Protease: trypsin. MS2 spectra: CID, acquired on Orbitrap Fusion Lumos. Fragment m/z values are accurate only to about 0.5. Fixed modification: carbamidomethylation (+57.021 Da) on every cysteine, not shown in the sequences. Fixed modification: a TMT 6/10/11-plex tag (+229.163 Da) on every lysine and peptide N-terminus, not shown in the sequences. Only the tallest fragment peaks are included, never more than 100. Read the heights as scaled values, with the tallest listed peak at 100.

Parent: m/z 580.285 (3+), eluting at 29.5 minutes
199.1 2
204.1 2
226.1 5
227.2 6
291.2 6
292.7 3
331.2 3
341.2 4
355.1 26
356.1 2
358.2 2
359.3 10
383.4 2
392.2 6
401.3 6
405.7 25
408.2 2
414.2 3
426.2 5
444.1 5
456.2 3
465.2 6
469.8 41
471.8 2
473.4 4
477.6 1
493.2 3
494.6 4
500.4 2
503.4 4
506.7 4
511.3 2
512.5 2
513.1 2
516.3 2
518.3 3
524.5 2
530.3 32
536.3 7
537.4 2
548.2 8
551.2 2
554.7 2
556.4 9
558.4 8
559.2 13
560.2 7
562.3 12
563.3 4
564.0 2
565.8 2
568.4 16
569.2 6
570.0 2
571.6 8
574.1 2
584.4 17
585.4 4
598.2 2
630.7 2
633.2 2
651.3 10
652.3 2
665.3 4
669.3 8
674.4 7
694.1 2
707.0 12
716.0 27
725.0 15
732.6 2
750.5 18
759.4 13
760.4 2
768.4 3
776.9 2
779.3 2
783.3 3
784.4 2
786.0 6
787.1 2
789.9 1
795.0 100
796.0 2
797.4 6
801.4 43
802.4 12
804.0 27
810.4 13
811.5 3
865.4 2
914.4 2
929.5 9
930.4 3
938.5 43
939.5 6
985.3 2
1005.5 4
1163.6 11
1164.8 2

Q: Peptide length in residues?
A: The peptide has 14 residues.

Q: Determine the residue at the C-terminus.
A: Asparagine (N)

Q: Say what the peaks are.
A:
m/z 291.2: y3
m/z 392.2: y4
m/z 801.4: y8
m/z 929.5: y9
m/z 359.3: b1
m/z 456.2: b2
m/z 584.4: b3
m/z 810.4: b5
m/z 405.7: b5^2
m/z 938.5: b6
m/z 469.8: b6^2
m/z 518.3: b7^2
m/z 1163.6: b8
m/z 674.4: b10^2
m/z 725.0: b11^2
m/z 768.4: b12^2
m/z 804.0: b13^2
m/z 716.0: b11-H2O^2
m/z 759.4: b12-H2O^2
m/z 795.0: b13-H2O^2
m/z 556.4: a3
m/z 585.4: b3 13C
m/z 802.4: y8 13C
m/z 811.5: b5 13C
m/z 930.4: y9 13C
m/z 939.5: b6 13C
m/z 1164.8: b8 13C

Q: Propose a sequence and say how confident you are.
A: EPQPEQPQPSTSAN
Confidence: 99%

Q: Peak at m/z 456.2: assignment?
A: Ion b2 is the peak at m/z 456.2: the first 2 residues (EP), charge 1+.